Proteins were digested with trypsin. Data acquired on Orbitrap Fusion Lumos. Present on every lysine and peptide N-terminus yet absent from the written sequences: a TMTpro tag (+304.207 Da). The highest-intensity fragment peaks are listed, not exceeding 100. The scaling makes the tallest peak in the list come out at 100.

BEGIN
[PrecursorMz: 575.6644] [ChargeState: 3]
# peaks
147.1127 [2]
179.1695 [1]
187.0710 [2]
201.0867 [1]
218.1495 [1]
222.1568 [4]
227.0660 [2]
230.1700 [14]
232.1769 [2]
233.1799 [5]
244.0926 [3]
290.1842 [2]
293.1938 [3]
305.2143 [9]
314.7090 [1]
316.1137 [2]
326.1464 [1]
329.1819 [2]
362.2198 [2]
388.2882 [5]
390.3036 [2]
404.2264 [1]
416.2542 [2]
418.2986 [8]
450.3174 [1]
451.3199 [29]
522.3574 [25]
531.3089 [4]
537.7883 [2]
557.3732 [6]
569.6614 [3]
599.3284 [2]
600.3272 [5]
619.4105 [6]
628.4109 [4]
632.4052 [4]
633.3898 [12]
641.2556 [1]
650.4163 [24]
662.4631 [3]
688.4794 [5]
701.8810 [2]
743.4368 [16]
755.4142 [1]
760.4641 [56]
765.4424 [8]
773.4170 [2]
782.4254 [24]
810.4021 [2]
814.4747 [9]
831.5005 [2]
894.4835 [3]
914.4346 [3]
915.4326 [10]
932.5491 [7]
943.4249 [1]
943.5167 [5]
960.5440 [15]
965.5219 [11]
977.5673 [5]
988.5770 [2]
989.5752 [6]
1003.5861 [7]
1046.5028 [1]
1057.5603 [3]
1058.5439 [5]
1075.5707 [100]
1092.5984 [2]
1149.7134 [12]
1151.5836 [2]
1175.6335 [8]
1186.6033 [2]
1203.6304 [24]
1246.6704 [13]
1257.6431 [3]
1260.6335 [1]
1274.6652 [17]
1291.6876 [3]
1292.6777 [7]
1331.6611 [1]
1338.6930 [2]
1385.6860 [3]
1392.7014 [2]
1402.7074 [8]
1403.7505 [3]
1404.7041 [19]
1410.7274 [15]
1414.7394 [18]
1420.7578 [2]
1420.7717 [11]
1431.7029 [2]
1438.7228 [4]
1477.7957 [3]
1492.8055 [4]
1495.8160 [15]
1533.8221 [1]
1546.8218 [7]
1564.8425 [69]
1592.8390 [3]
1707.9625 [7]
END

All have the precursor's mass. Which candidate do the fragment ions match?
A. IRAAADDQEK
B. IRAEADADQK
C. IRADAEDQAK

Final answer: C, IRADAEDQAK. Compare the matched b and y ions: 4 for A, 6 for B and 15 for C.

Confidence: high, 99%
Interpreted peaks:
y_1 451.32
y_2 522.36
y_3 650.42
y_4 765.44
y_5 894.48
y_6 965.52
y_8 1151.58
b_1 418.30
b_4 760.46
b_5 831.50
b_5^2 416.25
b_6 960.54
b_7 1075.57
b_8 1203.63
b_9 1274.67
y_3-H2O 632.41
y_3-NH3 633.39
b_2-NH3 557.37
b_3-NH3 628.41
b_3-NH3^2 314.71
b_4-NH3 743.44
b_5-NH3 814.47
b_6-NH3 943.52
b_7-H2O 1057.56
b_7-NH3 1058.54
b_8-NH3 1186.60
b_9-NH3 1257.64
a_1 390.30
a_6 932.55
a_8 1175.63
a_9 1246.67
parent-H2O^3 569.66
internal-AD 187.07
internal-AE 201.09
internal-DQ 244.09
internal-DAE 316.11
whole tag 305.21